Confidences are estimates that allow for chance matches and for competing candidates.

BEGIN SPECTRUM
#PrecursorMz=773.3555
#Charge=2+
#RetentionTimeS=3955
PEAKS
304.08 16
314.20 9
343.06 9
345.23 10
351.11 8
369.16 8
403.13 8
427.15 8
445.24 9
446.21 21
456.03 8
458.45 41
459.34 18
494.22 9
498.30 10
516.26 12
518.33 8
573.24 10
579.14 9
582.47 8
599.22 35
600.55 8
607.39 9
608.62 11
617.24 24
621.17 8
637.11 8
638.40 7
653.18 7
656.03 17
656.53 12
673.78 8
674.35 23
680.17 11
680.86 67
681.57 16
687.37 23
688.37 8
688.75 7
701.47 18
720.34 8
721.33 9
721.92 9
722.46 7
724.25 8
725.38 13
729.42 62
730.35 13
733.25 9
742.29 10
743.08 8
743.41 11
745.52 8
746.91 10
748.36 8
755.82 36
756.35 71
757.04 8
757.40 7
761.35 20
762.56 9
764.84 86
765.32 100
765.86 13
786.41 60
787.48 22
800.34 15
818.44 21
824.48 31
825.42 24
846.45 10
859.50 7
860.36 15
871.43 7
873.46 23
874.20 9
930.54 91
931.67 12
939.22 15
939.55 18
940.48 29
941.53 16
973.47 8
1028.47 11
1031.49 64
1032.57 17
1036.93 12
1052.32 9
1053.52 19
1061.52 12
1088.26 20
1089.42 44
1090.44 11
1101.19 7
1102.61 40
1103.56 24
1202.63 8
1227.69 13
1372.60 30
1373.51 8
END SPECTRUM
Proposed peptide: GEFC[Carbamidomethyl]IDHNDIAVR (0.90)
PTMs: carbamidomethylation on C4
Precursor mass error: -5.0 ppm
Share of listed intensity explained: 15%
Bond coverage: 7 of 12
Order not fixed by the main ion series: G1-C4, A11-R13
Ions assigned:
y3 345.23
y4 458.45
y5 573.24
y6 687.37
y7 824.48
y8 939.55
b4 494.22
b5 607.39
b7 859.50
b8 973.47
b9 1088.26
parent-NH3^2+ 765.32
y6 isotope 688.37

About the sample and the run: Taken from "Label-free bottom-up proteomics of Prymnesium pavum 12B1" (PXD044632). Organism(s): Prymnesium parvum. Conditions of this sample: strain: 12B1; material: lyophilized cell pellet; extract: tryptic peptides (urea/SDS lysate). The digest was prepared with trypsin. Recorded with CID fragmentation (instrument: Orbitrap Fusion). Fragment tolerance: 0.5 m/z.